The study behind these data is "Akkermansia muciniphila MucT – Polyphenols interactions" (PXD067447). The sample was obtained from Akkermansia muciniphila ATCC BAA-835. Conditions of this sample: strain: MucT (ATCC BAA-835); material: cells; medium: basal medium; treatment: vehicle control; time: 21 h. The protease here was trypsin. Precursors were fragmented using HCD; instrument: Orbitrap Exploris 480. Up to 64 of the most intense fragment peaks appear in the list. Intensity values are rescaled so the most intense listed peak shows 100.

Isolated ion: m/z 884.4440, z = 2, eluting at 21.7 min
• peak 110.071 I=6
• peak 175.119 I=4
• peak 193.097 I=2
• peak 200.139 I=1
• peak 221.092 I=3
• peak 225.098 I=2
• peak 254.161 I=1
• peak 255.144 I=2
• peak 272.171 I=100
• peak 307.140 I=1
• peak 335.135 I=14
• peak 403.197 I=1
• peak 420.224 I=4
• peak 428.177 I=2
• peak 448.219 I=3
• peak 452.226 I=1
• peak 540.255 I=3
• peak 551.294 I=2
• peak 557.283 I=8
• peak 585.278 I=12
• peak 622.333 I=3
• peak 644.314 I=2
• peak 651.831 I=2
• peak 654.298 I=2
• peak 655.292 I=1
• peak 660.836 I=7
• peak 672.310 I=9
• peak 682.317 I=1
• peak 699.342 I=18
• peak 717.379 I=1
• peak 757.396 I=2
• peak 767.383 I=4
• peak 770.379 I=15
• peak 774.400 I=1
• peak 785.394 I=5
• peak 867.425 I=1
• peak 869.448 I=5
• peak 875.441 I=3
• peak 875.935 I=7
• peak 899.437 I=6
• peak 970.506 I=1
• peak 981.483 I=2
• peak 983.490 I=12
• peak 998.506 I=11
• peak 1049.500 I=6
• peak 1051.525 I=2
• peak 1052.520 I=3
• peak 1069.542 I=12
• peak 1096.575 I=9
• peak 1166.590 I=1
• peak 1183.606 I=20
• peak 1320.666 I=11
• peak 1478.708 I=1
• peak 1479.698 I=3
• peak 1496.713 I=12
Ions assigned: 175.119: y1, 272.171: y2, 699.342: y6, 770.379: y7, 869.448: y8, 983.490: y9, 1096.575: y10, 1183.606: y11, 1320.666: y12, 660.836: y12++, 717.379: y13++, 774.400: y14++, 221.092: b2, 335.135: b3, 448.219: b4, 585.278: b5, 672.310: b6, 785.394: b7, 899.437: b8, 998.506: b9, 1069.542: b10, 1166.590: b11, 1496.713: b14, 254.161: y2-H2O, 255.144: y2-NH3, 682.317: y6-NH3, 651.831: y12-H2O++, 654.298: b6-H2O, 767.383: b7-H2O, 981.483: b9-NH3, 1051.525: b10-H2O, 1052.520: b10-NH3, 1478.708: b14-H2O, 1479.698: b14-NH3, 193.097: a2, 307.140: a3, 420.224: a4, 557.283: a5, 644.314: a6, 757.396: a7, 970.506: a9, 875.441: parent-H2O++, 875.935: parent-NH3++, 225.098: internal HS, 428.177: internal PSQD, 452.226: internal NIHS, 110.071: imm(H)
Putative IDs:
#1 GYNIHSLNVAPSQDPR: firm, 99%
Modifications: none | Mass error: +2.0 ppm | Bond coverage: 12 of 15 | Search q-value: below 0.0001 | Source protein: Acetolactate synthase small subunit (Amuc_0809, B2UQA7) | Organism: Akkermansia muciniphila | Observed mass: 1766.873 Da | Order taken from the database: G1-Y2, S12-D14